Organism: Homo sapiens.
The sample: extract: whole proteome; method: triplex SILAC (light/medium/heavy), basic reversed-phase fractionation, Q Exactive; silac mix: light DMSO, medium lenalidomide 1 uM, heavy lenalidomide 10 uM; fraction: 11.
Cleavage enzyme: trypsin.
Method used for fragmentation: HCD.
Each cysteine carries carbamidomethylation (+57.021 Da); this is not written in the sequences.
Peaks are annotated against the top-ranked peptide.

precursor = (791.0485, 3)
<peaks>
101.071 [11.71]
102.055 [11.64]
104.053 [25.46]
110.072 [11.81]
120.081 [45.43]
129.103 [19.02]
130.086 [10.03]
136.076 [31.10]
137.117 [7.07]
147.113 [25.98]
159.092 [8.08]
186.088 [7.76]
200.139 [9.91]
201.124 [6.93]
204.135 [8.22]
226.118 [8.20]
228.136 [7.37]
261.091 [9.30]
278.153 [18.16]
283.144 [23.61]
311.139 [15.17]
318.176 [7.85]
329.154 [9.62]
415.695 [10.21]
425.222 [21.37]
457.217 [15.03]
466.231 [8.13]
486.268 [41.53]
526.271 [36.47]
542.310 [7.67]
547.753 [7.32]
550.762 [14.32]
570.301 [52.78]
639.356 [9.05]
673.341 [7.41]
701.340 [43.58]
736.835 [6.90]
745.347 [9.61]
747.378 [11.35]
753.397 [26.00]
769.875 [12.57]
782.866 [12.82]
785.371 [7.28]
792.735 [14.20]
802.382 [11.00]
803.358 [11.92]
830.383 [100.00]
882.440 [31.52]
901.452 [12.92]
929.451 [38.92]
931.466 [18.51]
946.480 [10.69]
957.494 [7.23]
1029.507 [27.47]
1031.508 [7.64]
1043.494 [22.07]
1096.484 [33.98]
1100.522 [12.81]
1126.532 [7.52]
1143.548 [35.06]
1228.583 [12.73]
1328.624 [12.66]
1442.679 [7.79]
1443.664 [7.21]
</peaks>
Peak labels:
m/z 147.113: y1
m/z 278.153: y2
m/z 425.222: y3
m/z 526.271: y4
m/z 639.356: y5
m/z 753.397: y6
m/z 882.440: y7
m/z 1029.507: y8
m/z 1143.548: y9
m/z 1328.624: y11
m/z 1442.679: y12
m/z 329.154: b3
m/z 457.217: b4
m/z 570.301: b5
m/z 701.340: b6
m/z 830.383: b7
m/z 415.695: b7^2+
m/z 929.451: b8
m/z 1043.494: b9
m/z 1100.522: b10
m/z 550.762: b10^2+
m/z 1228.583: b11
m/z 745.347: b13^2+
m/z 129.103: y1-H2O
m/z 130.086: y1-NH3
m/z 1126.532: y9-NH3
m/z 736.835: b13-NH3^2+
m/z 673.341: a6
m/z 901.452: a8
m/z 785.371: precursor-NH3^3+
m/z 186.088: GQ internal
m/z 200.139: NI-CO internal
m/z 228.136: NI internal
m/z 261.091: ME internal
m/z 101.071: Imm-Q
m/z 102.055: Imm-E
m/z 104.053: Imm-M
m/z 120.081: Imm-F
First choice: RGDQIMEVNGQNFENITFMK (confidence 99%)
Formula: C101H159N29O33S2; Precursor error: +5.9 ppm; Bond coverage: 17 of 19; Protein's organism: Homo sapiens; Precursor neutral mass: 2370.124 Da